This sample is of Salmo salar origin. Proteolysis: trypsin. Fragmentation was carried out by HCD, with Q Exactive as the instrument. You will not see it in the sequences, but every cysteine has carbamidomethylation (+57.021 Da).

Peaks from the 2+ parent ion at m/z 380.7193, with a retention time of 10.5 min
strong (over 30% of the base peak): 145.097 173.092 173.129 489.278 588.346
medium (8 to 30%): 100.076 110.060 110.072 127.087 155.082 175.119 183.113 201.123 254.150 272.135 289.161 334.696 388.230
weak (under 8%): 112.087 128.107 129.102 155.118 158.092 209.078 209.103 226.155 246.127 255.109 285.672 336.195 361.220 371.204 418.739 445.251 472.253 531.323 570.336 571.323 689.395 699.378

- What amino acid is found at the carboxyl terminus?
  Arginine (R).

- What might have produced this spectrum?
  ATVTVNR
Posterior probability: 0.99

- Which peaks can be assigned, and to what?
  175.119 y1 +R | 289.161 y2 +N | 388.230 y3 +V | 489.278 y4 +T | 588.346 y5 +V | 689.395 y6 +T | 173.092 b2 +AT | 158.092 y1-NH3 | 272.135 y2-NH3 | 371.204 y3-NH3 | 472.253 y4-NH3 | 570.336 y5-H2O | 571.323 y5-NH3 | 285.672 y5-H2O^2+ | 336.195 y6-H2O^2+ | 155.082 b2-H2O | 254.150 b3-H2O | 145.097 a2 | 173.129 internal TV-CO | 183.113 internal TV-H2O | 201.123 internal TV | 112.087 immonium R-NH3

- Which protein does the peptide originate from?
  Apolipoprotein B-100 (apoba, A0A1S3SQ44), residues 1604 to 1610.

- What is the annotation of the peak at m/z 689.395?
  m/z 689.395, ion y6, the last 6 residues (TVTVNR), charge 1+.